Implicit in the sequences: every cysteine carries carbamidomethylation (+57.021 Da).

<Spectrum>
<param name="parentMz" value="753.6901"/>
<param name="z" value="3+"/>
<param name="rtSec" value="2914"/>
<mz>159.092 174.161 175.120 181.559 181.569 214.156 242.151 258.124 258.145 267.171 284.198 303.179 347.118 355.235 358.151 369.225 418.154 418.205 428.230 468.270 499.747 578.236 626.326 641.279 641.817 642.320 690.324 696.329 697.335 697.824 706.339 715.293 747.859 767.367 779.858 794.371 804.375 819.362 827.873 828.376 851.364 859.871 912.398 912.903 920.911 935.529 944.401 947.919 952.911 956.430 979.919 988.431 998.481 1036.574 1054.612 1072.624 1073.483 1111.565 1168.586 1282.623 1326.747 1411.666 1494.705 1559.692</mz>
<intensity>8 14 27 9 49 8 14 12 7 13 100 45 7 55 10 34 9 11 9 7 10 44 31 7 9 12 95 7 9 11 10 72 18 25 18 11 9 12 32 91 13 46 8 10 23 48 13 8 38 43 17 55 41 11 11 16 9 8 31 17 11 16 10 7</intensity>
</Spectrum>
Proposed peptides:
- IK[Acetyl]AWCM[Oxidation]ENGLK[Acetyl]LHCDGAR, 90%
Chemical formula: C95H151N29O29S3; Precursor mass error: +4.0 ppm; Backbone bonds with an ion: 16 of 17; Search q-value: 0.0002; Source protein: Low specificity L-threonine aldolase (GLY1, P37303); Residues: 168-185; Neutral mass: 2258.048 Da; Order not fixed by the main ion series: G16-A17
Explained peaks:
m/z 159.09: imm. W
m/z 175.12: y1
m/z 214.16: int(K[Acetyl]A-CO)
m/z 242.15: int(K[Acetyl]A)
m/z 258.12: int(AW)
m/z 267.17: b2-NH3
m/z 284.20: b2
m/z 303.18: y3
m/z 347.12: int(WC)
m/z 355.24: b3
m/z 358.15: y6 2+
m/z 418.15: int(AWC)
m/z 418.21: y4
m/z 428.23: int(K[Acetyl]AW)
m/z 499.75: y8 2+
m/z 578.24: y5
m/z 641.82: y11 2+
m/z 642.32: y11 2+ isotope
m/z 697.34: y12-H2O 2+
m/z 697.82: y12-NH3 2+
m/z 706.34: y12 2+
m/z 715.29: y6
m/z 747.86: y13-CH4SO 2+
m/z 779.86: y13 2+
m/z 827.87: y14-CH4SO 2+
m/z 828.38: y7
m/z 851.36: y14-NH3 2+
m/z 859.87: y14 2+
m/z 912.90: b14-NH3 2+
m/z 920.91: y15-CH4SO 2+
m/z 944.40: y15-NH3 2+
m/z 952.91: y15 2+
m/z 956.43: y16-CH4SO 2+
m/z 979.92: y16-NH3 2+
m/z 988.43: y16 2+
m/z 998.48: y8
m/z 1073.48: y17 2+
m/z 1111.57: y9
m/z 1168.59: y10
m/z 1282.62: y11
m/z 1411.67: y12
m/z 1494.71: y13-CH4SO

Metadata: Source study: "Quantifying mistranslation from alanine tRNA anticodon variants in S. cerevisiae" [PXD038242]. Sample organism: Saccharomyces cerevisiae. Sample conditions: material: cells; medium: medium lacking leucine and uracil. Digested with trypsin. Peptides were fragmented with HCD and the spectra were recorded on Orbitrap Eclipse.